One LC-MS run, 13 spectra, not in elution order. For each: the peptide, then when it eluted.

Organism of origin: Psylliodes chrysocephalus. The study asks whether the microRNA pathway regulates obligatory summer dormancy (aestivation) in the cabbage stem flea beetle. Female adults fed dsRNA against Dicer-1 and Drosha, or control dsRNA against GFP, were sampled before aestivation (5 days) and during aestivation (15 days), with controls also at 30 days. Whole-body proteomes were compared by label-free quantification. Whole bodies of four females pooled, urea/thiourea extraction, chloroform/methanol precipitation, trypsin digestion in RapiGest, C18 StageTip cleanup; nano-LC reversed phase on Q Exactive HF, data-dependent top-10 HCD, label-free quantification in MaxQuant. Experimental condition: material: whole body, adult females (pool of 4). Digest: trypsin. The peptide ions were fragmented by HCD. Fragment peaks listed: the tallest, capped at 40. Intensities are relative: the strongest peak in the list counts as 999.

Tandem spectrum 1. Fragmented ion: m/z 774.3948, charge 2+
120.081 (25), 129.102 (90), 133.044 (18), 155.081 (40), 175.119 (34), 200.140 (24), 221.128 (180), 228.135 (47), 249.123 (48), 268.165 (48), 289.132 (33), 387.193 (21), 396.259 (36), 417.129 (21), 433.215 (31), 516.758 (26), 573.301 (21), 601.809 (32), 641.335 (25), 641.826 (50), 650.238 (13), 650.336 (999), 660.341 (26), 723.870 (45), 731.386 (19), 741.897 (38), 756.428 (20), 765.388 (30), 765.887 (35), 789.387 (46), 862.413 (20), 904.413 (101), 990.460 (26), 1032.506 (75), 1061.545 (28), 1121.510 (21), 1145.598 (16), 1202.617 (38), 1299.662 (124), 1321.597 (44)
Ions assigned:
  175.119 y1
  433.215 y4
  660.341 y6
  789.387 y7
  904.413 y8
  1032.506 y9
  516.758 y9(2+)
  1145.598 y10
  573.301 y10(2+)
  1202.617 y11
  601.809 y11(2+)
  1299.662 y12
  650.336 y12(2+)
  723.870 y13(2+)
  249.123 b2
  641.335 y12-H2O(2+)
  641.826 y12-NH3(2+)
  221.128 a2
  765.388 precursor-H2O(2+)
  765.887 precursor-NH3(2+)
  155.081 internal-PG
  200.140 internal-NI-CO
  228.135 internal-NI
  268.165 internal-PGL
  396.259 internal-PGLK
  120.081 imm F
Interpretation: TFPGLKDENIGNSR, probability 99%
Recorded at 27.2 min

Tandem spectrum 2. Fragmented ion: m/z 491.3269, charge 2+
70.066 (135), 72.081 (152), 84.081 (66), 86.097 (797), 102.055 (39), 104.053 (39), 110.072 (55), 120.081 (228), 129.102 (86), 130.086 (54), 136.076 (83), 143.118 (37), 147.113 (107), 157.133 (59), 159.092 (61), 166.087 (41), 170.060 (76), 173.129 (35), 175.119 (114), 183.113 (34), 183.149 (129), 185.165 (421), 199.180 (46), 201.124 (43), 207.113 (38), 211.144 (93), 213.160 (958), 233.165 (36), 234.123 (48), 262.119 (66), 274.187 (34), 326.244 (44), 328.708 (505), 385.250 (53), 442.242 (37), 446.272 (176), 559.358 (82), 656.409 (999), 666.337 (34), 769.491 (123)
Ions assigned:
  175.119 y1
  446.272 y4
  559.358 y5
  656.409 y6
  328.708 y6(2+)
  769.491 y7
  385.250 y7(2+)
  213.160 b2
  326.244 b3
  185.165 a2
  173.129 internal-SI-CO
  183.113 internal-SI-H2O
  183.149 internal-IP-CO
  201.124 internal-SI
  211.144 internal-IP
  70.066 imm P
  72.081 imm V
  86.097 imm L/I
Interpretation: VLIPIASIR, probability 99%
Recorded at 52.0 min

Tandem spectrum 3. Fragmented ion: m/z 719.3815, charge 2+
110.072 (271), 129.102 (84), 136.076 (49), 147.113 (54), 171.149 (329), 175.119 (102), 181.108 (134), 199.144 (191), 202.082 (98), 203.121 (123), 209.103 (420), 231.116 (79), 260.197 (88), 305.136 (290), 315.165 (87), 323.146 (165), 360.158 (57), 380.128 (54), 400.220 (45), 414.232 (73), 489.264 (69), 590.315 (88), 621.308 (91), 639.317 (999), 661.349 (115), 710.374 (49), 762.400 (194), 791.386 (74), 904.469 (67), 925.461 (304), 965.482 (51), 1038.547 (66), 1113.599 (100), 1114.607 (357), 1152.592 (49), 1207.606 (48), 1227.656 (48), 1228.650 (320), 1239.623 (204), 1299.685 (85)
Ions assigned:
  147.113 y1
  260.197 y2
  489.264 y5
  590.315 y6
  661.349 y7
  762.400 y8
  925.461 y9
  1038.547 y10
  1152.592 y11
  1239.623 y12
  199.144 b2
  400.220 b4
  129.102 y1-H2O
  414.232 y4-H2O
  171.149 a2
  710.374 precursor-H2O(2+)
  315.165 internal-SNL
  136.076 imm Y
Interpretation: VVSNLYTATGGDLK, probability 99%
Recorded at 33.2 min

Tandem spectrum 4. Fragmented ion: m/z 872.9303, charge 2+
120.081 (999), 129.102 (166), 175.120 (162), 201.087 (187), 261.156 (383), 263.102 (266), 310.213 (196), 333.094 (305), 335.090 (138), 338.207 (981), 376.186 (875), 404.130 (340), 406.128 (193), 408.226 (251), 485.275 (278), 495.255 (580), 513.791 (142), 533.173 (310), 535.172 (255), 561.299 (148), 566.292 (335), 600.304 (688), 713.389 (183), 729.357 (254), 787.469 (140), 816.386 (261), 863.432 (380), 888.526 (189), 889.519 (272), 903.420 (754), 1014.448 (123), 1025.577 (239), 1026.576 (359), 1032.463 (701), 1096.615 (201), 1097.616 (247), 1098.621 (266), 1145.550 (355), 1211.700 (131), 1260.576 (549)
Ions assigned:
  261.156 y2
  408.226 y3
  495.255 y4
  566.292 y5
  729.357 y6
  816.386 y7
  903.420 y8
  1032.463 y9
  1145.550 y10
  1260.576 y11
  338.207 b3
  485.275 b4
  600.304 b5
  713.389 b6
  129.102 y1-H2O
  1014.448 y9-H2O
  310.213 a3
  263.102 internal-FD
  376.186 internal-LFD
  120.081 imm F
Interpretation: [-17.0265]-QLLFDLESSYASFNK, probability 90%
Recorded at 90.5 min

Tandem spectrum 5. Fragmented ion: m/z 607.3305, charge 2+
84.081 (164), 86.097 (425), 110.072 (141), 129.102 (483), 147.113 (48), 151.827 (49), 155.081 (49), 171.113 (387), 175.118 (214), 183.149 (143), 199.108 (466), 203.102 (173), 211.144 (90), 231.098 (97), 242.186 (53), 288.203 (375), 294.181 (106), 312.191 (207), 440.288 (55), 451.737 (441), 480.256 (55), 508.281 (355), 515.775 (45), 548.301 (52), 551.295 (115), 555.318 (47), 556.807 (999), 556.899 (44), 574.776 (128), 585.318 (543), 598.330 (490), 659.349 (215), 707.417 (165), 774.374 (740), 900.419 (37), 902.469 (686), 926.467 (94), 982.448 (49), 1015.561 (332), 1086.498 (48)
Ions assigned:
  175.118 y1
  288.203 y2
  659.349 y5
  774.374 y6
  902.469 y7
  451.737 y7(2+)
  1015.561 y8
  508.281 y8(2+)
  556.807 y9(2+)
  199.108 b2
  312.191 b3
  440.288 b4
  555.318 b5
  926.467 b8
  548.301 y9-NH3(2+)
  294.181 b3-H2O
  171.113 a2
  598.330 precursor-H2O(2+)
  183.149 internal-PI-CO
  211.144 internal-PI
  242.186 internal-IK
  84.081 imm K-NH3
  86.097 imm L/I
Interpretation: TPIKDQNEIR, probability 99%
Recorded at 15.3 min

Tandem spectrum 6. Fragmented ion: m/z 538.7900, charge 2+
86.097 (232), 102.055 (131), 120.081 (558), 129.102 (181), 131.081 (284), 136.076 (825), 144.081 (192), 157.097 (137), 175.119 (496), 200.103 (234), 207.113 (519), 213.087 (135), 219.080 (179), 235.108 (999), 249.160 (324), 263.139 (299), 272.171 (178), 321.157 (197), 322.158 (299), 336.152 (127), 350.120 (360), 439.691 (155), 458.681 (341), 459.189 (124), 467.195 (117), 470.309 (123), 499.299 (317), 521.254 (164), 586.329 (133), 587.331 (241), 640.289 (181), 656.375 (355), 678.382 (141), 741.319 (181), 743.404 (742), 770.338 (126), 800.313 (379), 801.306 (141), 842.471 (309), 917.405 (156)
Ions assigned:
  175.119 y1
  272.171 y2
  470.309 y4
  656.375 y6
  743.404 y7
  842.471 y8
  235.108 b2
  207.113 a2
  102.055 imm E
  136.076 imm Y
Interpretation: YAVSGEVVPR, probability 99%
Recorded at 26.0 min

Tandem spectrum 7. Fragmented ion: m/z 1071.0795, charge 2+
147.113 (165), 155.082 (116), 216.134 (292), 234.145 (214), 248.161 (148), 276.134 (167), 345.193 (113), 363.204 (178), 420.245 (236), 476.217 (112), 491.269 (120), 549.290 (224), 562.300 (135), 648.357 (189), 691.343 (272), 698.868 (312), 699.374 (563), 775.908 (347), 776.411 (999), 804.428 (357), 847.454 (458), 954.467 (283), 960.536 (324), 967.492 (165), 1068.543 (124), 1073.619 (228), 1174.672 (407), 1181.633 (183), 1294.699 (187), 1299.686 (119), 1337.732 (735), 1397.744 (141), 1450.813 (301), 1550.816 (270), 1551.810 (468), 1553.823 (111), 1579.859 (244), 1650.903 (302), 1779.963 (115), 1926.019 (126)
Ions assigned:
  147.113 y1
  234.145 y2
  420.245 y4
  549.290 y5
  648.357 y6
  776.411 y7
  847.454 y8
  960.536 y9
  1073.619 y10
  1174.672 y11
  1337.732 y12
  1450.813 y13
  1579.859 y14
  1650.903 y15
  1926.019 y17
  216.134 b2
  363.204 b3
  491.269 b4
  562.300 b5
  691.343 b6
  804.428 b7
  967.492 b8
  1068.543 b9
  1181.633 b10
  1294.699 b11
  345.193 b3-H2O
  276.134 internal-FQ
  476.217 internal-FQAE
Interpretation: SKFQAEIYTLIAQVESVSK, probability 99%
Recorded at 78.0 min

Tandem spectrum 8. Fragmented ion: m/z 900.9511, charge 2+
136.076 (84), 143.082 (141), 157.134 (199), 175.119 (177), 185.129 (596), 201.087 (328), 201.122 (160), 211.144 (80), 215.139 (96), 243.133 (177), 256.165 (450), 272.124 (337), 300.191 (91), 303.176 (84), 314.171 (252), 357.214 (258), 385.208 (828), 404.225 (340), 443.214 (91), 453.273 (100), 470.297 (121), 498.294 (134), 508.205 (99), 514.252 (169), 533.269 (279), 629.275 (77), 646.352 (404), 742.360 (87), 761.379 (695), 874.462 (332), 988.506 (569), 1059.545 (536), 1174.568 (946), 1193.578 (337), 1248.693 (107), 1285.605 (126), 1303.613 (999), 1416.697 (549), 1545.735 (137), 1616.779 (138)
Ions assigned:
  175.119 y1
  303.176 y2
  404.225 y3
  533.269 y4
  646.352 y5
  761.379 y6
  874.462 y7
  988.506 y8
  1059.545 y9
  1174.568 y10
  1303.613 y11
  1416.697 y12
  1545.735 y13
  1616.779 y14
  185.129 b2
  256.165 b3
  385.208 b4
  498.294 b5
  742.360 b7
  1285.605 y11-H2O
  157.134 a2
  357.214 a4
  470.297 a5
  143.082 internal-AA
  201.087 internal-AE
  215.139 internal-EL-CO
  243.133 internal-EL
  272.124 internal-AAE
  314.171 internal-AEL
  443.214 internal-AELE
Interpretation: IAAELEDANIDLETQR, probability 99%
Recorded at 48.9 min

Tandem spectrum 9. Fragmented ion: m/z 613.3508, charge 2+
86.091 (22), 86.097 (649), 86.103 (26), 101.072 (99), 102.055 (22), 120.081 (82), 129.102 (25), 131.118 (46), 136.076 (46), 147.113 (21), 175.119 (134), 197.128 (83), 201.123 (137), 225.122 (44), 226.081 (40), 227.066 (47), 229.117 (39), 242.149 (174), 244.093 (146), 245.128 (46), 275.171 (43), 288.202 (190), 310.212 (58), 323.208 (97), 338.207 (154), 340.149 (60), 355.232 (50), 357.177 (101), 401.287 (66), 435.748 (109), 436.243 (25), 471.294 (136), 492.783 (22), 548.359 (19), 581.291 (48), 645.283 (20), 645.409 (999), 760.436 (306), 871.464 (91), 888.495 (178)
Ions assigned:
  175.119 y1
  288.202 y2
  401.287 y3
  548.359 y4
  645.409 y5
  323.208 y5(2+)
  760.436 y6
  888.495 y7
  225.122 b2
  338.207 b3
  581.291 b5
  871.464 y7-NH3
  435.748 y7-H2O(2+)
  492.783 y8-NH3(2+)
  197.128 a2
  310.212 a3
  242.149 internal-LQ
  244.093 internal-QD
  245.128 internal-PF
  355.232 internal-LLQ
  357.177 internal-LQD
  471.294 internal-PFIL
  86.097 imm L/I
  101.072 imm Q
  120.081 imm F
Interpretation: [-17.0265]-QLLQDPFILR, probability 99%
Recorded at 86.2 min

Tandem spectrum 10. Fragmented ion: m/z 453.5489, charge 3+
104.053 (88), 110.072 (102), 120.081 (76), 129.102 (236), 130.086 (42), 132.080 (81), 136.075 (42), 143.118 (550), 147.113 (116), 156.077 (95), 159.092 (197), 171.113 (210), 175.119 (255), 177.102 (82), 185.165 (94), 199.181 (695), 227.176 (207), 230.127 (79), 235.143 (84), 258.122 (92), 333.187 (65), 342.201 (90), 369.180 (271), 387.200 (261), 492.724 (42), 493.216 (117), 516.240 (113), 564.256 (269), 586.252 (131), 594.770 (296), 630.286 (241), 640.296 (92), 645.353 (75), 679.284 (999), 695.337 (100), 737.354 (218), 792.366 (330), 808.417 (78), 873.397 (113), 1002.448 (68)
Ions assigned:
  175.119 y1
  387.200 y3
  516.240 y4
  873.397 y7
  1002.448 y8
  594.770 y9(2+)
  630.286 y10(2+)
  171.113 b2
  492.724 y8-H2O(2+)
  493.216 y8-NH3(2+)
  586.252 y9-NH3(2+)
  143.118 a2
  159.092 imm W
Interpretation: VAWEDNKEPDR, probability 99%
Recorded at 17.2 min

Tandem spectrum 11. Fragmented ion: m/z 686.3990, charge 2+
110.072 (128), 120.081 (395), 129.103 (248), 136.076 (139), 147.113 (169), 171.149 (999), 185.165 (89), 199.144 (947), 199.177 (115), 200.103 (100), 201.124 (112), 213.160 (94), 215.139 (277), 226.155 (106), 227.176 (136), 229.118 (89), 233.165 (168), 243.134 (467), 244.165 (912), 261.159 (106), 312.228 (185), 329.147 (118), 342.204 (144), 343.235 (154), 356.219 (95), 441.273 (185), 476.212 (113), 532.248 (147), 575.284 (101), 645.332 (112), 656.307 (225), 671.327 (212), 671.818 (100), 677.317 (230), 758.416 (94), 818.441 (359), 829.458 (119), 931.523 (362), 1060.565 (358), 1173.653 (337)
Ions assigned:
  147.113 y1
  244.165 y2
  343.235 y3
  818.441 y7
  931.523 y8
  1060.565 y9
  1173.653 y10
  199.144 b2
  312.228 b3
  441.273 b4
  129.103 y1-H2O
  226.155 y2-H2O
  171.149 a2
  185.165 internal-VI-CO
  213.160 internal-VI
  215.139 internal-IE-CO
  233.165 internal-LF-CO
  243.134 internal-IE
  261.159 internal-LF
  329.147 internal-NDV
  342.204 internal-VIE
  356.219 internal-IEL
  476.212 internal-FNDV
  120.081 imm F
Interpretation: VVIELFNDVVPK, probability 99%
Recorded at 69.7 min

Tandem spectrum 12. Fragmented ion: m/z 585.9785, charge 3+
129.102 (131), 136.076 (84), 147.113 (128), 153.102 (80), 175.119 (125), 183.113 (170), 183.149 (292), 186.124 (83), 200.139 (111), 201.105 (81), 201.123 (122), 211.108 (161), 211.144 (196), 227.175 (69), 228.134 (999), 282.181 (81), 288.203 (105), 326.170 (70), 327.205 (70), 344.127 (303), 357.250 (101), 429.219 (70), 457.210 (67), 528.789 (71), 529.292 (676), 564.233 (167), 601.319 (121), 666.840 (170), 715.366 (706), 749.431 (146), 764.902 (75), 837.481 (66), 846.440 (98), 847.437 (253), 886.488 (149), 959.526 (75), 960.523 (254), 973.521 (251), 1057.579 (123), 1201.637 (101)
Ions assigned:
  175.119 y1
  288.203 y2
  749.431 y6
  886.488 y7
  973.521 y8
  1201.637 y10
  601.319 y10(2+)
  666.840 y11(2+)
  715.366 y12(2+)
  764.902 y13(2+)
  228.134 b2
  327.205 b3
  211.108 b2-NH3
  200.139 a2
  183.113 internal-IS-H2O
  201.123 internal-IS
  227.175 internal-LL
  344.127 internal-PMD
  457.210 internal-PMDI
  136.076 imm Y
Interpretation: LNVPMDISHYNALLR, probability 99%
Recorded at 58.7 min

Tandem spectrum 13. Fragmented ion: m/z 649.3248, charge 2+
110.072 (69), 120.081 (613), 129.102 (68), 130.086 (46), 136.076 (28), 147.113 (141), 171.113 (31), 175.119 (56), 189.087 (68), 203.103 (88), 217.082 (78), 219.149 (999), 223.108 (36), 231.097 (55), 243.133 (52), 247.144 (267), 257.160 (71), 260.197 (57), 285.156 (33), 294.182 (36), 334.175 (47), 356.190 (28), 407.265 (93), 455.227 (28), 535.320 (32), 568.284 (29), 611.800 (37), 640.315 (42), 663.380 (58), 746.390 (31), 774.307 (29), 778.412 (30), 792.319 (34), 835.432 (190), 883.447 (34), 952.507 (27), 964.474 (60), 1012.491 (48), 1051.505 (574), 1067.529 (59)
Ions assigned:
  147.113 y1
  260.197 y2
  407.265 y3
  535.320 y4
  663.380 y5
  778.412 y6
  835.432 y7
  964.474 y8
  1051.505 y9
  247.144 b2
  334.175 b3
  129.102 y1-H2O
  130.086 y1-NH3
  219.149 a2
  640.315 precursor-H2O(2+)
  189.087 internal-SE-CO
  217.082 internal-SE
  120.081 imm F
Interpretation: FVSEGDQQFIK, probability 99%
Recorded at 31.4 min